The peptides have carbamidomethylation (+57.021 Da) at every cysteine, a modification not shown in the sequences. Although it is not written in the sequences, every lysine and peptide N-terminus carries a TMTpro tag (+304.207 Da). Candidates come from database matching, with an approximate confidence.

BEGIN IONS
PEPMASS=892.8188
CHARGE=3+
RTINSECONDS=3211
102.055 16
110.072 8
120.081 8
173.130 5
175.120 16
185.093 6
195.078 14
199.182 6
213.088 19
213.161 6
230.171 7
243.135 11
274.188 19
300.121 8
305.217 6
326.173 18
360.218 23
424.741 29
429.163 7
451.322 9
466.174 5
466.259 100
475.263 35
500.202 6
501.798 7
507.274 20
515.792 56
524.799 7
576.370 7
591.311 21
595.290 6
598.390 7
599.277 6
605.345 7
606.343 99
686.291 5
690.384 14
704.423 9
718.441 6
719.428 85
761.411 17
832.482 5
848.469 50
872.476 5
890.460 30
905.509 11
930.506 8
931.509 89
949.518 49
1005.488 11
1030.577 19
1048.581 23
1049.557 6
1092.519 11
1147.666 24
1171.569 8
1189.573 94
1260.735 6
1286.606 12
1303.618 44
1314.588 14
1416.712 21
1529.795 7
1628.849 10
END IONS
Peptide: SDVLETVVLINPSDEAVSTEVR (99%)
PTMs: only the fixed ones; Molecular formula: C109[13C]7H195N27[15N]2O42; Monoisotopic mass: 2675.4190 Da; Explained intensity: 65%; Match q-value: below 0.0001; Protein's organism: Mus musculus; Measured neutral mass: 2675.435 Da; Order not shown by the fragments: S1-D2, S18-E20
Marked peaks:
imm E: 102.055
y1: 175.120
internal PS: 185.093
internal VL: 213.161
internal LE: 243.135
y2: 274.188
internal PSD: 300.121
intact tag: 305.217
internal PSDE: 429.163
internal PSDEA: 500.202
b2: 507.274
y5: 591.311
y11++: 595.290
b3: 606.343
y6: 690.384
b4: 719.428
y7: 761.411
b5: 848.469
y8: 890.460
b6-H2O: 931.509
b6: 949.518
y9: 1005.488
b7-H2O: 1030.577
b7: 1048.581
y10: 1092.519
b8: 1147.666
y11-H2O: 1171.569
y11: 1189.573
b9: 1260.735
y12: 1303.618
y13: 1416.712
y14: 1529.795
y15: 1628.849

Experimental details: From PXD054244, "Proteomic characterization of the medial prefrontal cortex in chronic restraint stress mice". The sample material stems from Mus musculus. Experimental condition: material: medial prefrontal cortex. Peptides were produced with trypsin as the protease. The spectra were recorded on Orbitrap Fusion Lumos.